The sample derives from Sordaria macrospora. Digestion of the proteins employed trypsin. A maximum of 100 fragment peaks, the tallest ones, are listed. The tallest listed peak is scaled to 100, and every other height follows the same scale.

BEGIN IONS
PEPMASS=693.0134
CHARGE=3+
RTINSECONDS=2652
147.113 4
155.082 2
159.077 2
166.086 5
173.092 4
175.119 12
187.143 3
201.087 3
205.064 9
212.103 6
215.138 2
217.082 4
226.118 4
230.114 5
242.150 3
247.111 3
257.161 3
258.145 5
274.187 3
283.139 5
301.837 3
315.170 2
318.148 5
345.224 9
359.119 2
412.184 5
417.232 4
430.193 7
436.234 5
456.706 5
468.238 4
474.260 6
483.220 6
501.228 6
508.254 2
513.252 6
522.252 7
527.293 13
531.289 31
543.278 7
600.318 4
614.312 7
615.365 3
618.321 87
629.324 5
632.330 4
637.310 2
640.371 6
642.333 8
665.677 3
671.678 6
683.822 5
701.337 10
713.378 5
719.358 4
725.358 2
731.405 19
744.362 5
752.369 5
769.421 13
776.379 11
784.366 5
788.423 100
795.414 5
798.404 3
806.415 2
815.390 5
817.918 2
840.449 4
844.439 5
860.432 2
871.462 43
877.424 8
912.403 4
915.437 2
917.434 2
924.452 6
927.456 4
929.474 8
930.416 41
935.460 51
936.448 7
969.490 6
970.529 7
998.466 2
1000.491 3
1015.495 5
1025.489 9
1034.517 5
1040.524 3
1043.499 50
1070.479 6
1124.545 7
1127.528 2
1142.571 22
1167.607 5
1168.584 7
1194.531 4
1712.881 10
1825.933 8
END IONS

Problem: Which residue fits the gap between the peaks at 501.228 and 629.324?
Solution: For a gap of 128.096, the match is lysine (K), with residue mass 128.095.

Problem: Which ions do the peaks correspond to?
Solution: y8+ = 788.42, y6+ = 618.32, y9+ = 935.46, b11+ = 1043.50, y9-CH4SO+ = 871.46, b10+ = 930.42, y5+ = 531.29, b12+ = 1142.57, y7+ = 731.41, y1+ = 175.12, y17-CH4SO+ = 1712.88, int. M(+15.99)G = 205.06, b11-H2O+ = 1025.49, y3+ = 345.22, y10-CH4SO+ = 970.53, b5+ = 430.19, b12-H2O+ = 1124.55, b11++ = 522.25, y4+ = 474.26, b3-H2O+ = 212.10, b6+ = 501.23, prec-CH4SO+++ = 671.68, b11-H2O++ = 513.25, b6-H2O+ = 483.22, y18++ = 924.45, int. M(+15.99)GL = 318.15, b4-H2O+ = 283.14, y9-CH4SO++ = 436.23, b3+ = 230.11, b5-H2O+ = 412.18, b9+ = 815.39, b8+ = 744.36, y10+ = 1034.52, b7+ = 629.32, b10-H2O++ = 456.71, int. GLS = 258.15, b10-H2O+ = 912.40, y9++ = 468.24, y6-H2O+ = 600.32, int. TA = 173.09, y2+ = 274.19, y2-NH3+ = 257.16, int. VM(+15.99) = 247.11, int. AE = 201.09, int. GT = 159.08, b7++ = 315.17, int. TA-H2O = 155.08

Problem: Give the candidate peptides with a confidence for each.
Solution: AGTAEAKDADLVM(+15.99)GLSGEAVR [0.99]

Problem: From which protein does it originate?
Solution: 5-oxoprolinase (SMACR_03136, A0A8S8ZXX1), residues 161 to 181.

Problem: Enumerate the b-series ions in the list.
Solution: b3, b5, b6, b7, b8, b9, b10, b11 and b12.